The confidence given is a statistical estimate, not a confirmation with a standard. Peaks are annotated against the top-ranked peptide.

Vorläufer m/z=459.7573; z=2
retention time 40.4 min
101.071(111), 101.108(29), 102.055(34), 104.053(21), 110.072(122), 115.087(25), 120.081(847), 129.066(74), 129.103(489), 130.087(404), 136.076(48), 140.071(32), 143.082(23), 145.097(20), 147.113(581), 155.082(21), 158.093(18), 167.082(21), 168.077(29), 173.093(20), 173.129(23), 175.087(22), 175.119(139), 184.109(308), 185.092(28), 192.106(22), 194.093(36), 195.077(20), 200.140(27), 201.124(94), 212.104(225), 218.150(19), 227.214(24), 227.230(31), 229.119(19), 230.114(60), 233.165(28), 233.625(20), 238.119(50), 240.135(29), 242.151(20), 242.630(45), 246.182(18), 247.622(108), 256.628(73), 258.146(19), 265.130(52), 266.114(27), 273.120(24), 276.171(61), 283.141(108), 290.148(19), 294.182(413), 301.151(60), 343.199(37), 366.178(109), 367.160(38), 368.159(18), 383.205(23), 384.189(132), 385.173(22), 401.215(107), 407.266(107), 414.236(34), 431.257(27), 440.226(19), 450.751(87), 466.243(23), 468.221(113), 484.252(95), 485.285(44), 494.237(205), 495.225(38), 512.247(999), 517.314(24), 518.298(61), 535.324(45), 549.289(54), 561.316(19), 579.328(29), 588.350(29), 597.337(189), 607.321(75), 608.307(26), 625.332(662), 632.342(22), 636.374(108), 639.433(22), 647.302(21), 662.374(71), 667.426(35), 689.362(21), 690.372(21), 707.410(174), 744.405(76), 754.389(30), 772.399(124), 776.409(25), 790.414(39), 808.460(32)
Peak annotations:
b5: 512.247
imm F: 120.081
b6: 625.332
y1: 147.113
y1-H2O: 129.103
y2: 294.182
y1-NH3: 130.087
a2: 184.109
b2: 212.104
b5-H2O: 494.237
a6: 597.337
y6: 707.410
b4: 384.189
b7: 772.399
a1: 101.071
b4-H2O: 366.178
y5: 636.374
b3: 283.141
y3: 407.266
a5: 484.252
prec-H2O^2: 450.751
a7: 744.405
b6-H2O: 607.321
y2-H2O: 276.171
y4-NH3: 518.298
internal-TQ: 230.114
internal-ATQ: 301.151
b3-H2O: 265.130
y4: 535.324
b4-NH3: 367.160
b5-NH3: 495.225
internal-TQL: 343.199
b2-H2O: 194.093
internal-ATQL: 414.236
b7-H2O: 754.389
imm K: 101.108
b3-NH3: 266.114
b6-NH3: 608.307
y4-H2O: 517.314
internal-T[Dehydrated]A: 155.082
internal-QL: 242.151
b2-NH3: 195.077
internal-AT-CO: 145.097
internal-AT: 173.093
ID: QT[Dehydrated]ATQLFK
Probability correct: 85%
Close rivals: none close
Mods: dehydration on T2 | Elemental formula: C42H67N11O12 | Explained intensity: 77% | Bond coverage: 6 of 7 | Residues whose order the peaks leave open: Q1-T2

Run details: The material is from Danio rerio. The sample was digested using trypsin. The data were collected using HCD fragmentation.